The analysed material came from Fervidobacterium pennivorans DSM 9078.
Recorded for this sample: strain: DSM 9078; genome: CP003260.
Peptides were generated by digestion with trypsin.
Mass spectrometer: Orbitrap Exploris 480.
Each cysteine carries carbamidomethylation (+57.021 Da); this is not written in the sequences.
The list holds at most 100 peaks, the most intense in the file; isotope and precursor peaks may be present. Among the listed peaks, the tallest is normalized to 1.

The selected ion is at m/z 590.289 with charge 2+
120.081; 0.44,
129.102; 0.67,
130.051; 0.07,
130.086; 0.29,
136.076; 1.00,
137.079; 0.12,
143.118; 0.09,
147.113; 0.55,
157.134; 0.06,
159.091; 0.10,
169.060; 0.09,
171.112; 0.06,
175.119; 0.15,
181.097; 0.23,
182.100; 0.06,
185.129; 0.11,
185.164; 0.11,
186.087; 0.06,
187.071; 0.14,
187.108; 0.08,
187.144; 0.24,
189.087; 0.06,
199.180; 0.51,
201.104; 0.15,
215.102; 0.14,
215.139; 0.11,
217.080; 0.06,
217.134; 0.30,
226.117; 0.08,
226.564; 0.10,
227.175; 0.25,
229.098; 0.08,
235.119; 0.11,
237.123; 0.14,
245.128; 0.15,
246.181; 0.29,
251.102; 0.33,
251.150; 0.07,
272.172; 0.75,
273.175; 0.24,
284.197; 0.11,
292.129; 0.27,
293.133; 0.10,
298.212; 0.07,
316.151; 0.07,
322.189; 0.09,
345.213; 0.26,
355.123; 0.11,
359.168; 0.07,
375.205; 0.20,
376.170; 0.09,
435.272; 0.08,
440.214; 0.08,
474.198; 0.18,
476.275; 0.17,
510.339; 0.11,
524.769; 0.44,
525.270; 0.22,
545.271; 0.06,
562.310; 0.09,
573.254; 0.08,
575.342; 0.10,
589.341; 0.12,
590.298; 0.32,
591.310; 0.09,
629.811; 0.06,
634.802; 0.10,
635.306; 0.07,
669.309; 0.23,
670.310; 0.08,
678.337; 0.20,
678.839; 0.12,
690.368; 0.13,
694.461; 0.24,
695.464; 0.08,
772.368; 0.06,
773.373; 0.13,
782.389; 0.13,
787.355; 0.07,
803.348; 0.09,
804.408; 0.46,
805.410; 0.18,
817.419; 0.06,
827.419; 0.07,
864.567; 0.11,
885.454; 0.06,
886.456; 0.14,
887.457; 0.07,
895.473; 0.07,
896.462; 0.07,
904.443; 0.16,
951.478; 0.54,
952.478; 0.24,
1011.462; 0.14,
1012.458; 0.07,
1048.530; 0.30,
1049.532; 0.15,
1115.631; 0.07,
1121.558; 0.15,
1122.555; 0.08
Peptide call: MPFNDVTEVK, probability 0.99
PTMs: none
Elemental formula: C52H82N12O17S
Matched intensity: 33%
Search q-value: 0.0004
Protein: Rad50/SbcC-type AAA domain-containing protein (Ferpe_1483, H9UDF9)
Location: 404-413
Taxon: Fervidobacterium pennivorans
Neutral mass: 1178.563 Da
Interpreted peaks:
120.081	F immonium
129.102	y1-H2O
130.086	y1-NH3
147.113	y1
201.104	a2
229.098	b2
246.181	y2
316.151	DVT internal
376.170	b3
474.198	PFND internal
476.275	y4
524.769	y9++
525.270	y9++ isotope
575.342	y5
690.368	y6
804.408	y7
805.410	y7 isotope
951.478	y8
952.478	y8 isotope
1048.530	y9
1049.532	y9 isotope